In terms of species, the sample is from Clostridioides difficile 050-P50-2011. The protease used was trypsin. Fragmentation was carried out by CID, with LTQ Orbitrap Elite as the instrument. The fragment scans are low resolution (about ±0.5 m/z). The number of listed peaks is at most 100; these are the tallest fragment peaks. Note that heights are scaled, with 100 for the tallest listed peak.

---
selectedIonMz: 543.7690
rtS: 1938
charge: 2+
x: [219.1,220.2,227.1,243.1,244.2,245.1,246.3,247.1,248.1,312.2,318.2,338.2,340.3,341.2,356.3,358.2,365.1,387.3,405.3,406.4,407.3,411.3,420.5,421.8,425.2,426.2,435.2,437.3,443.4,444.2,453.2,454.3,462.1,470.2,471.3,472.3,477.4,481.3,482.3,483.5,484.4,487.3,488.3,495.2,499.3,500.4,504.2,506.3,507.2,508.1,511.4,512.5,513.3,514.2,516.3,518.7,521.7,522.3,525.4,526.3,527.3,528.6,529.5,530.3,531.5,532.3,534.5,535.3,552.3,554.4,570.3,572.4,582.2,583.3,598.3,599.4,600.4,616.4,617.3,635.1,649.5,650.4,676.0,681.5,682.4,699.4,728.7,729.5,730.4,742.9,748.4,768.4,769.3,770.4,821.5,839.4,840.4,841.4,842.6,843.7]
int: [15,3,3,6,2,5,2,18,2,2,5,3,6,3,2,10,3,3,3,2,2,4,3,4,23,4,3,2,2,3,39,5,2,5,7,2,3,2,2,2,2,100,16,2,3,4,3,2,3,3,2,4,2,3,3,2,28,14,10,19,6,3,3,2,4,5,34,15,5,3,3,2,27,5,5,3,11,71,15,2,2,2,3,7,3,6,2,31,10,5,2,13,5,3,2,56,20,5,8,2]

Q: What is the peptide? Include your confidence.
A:
1. EDIIEPENK (high)

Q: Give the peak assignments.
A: b2-H2O 227.1; b2 245.1; b3 358.2; b4 471.3; b4 iso1 472.3; y4 487.3; y4 iso1 488.3; precursor-H2O^2 534.5; b5-H2O 582.2; b5-H2O iso1 583.3; b5 600.4; y5 616.4; y5 iso1 617.3; y6 729.5; y6 iso1 730.4; y7 842.6; y7 iso1 843.7